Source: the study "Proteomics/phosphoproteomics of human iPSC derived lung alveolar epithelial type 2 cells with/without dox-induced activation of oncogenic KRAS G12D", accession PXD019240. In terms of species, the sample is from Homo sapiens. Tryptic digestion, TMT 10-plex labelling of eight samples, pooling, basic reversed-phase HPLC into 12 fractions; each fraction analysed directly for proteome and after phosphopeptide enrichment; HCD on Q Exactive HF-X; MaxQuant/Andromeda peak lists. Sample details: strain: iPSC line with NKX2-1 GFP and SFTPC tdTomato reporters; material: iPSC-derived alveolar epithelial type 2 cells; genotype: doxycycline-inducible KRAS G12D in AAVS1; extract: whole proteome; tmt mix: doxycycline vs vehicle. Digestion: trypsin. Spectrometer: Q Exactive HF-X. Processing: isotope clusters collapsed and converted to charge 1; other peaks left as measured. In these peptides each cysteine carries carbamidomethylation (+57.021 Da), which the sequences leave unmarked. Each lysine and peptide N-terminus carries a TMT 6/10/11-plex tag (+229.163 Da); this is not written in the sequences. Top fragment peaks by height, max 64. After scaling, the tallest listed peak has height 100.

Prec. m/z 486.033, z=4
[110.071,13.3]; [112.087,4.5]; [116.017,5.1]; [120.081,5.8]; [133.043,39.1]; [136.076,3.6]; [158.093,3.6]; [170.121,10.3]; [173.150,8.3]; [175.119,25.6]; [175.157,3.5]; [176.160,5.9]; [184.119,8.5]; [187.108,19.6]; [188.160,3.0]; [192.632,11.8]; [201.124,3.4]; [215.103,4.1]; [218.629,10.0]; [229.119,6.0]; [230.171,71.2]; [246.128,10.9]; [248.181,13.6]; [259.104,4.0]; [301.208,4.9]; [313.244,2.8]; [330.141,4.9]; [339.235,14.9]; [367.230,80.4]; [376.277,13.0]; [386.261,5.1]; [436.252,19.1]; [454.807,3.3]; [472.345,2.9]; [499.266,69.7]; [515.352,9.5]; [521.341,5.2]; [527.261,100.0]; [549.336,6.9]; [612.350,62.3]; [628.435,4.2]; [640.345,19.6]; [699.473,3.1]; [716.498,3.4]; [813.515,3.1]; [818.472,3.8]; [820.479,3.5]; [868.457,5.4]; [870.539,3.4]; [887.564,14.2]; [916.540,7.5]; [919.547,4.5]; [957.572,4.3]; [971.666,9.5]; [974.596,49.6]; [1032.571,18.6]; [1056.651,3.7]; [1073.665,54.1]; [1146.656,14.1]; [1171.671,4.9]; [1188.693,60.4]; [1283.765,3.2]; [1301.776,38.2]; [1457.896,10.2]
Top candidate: HCILDVSGNAIKR - 0.99
Mods: only the fixed ones | Explained intensity: 78% | Precursor neutral mass: 1940.103 Da | Order not shown by the fragments: G8-N9, A10-K12
Peak identities:
175.119: y1
716.498: y4
887.564: y6
974.596: y7
1073.665: y8
1188.693: y9
1301.776: y10
367.230: b1
184.119: b1++
527.261: b2
640.345: b3
868.457: b5
158.093: y1-NH3
515.352: y2-NH3
628.435: y3-NH3
699.473: y4-NH3
813.515: y5-NH3
870.539: y6-NH3
957.572: y7-NH3
1171.671: y9-NH3
1283.765: y10-H2O
339.235: a1
499.266: a2
612.350: a3
187.108: int. VS
201.124: int. LD-CO
215.103: int. DV
229.119: int. LD
259.104: int. SGN
330.141: int. SGNA
110.071: Imm-H
112.087: Imm-R-NH3
133.043: Imm-C(cam)
230.171: intact tag